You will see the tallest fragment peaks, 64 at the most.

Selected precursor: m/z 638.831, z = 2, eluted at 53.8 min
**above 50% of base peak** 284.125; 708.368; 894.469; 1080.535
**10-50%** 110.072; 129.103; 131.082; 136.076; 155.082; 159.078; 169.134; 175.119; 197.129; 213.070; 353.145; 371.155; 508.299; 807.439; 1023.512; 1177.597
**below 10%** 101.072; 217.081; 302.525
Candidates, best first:
#1 VPGESVAEYIGR	99%
Modified residues: none
Elemental formula: C56H89N15O19
Share of listed intensity explained: 82%
Cleavages seen: 7 of 11
Identified fragments: {"Imm-Y": 136.076, "int(PG)": 155.082, "a2": 169.134, "y1": 175.119, "b2": 197.129, "int(ES)": 217.081, "int(PGE)": 284.125, "int(PGES)": 371.155, "y6": 708.368, "y7": 807.439, "y8": 894.469, "y9": 1023.512, "y10": 1080.535, "y11": 1177.597}

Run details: Taxonomy: Microbacterium sp. The sample: strain: HG3. The proteins underwent trypsin digestion. Source instrument: Q Exactive HF.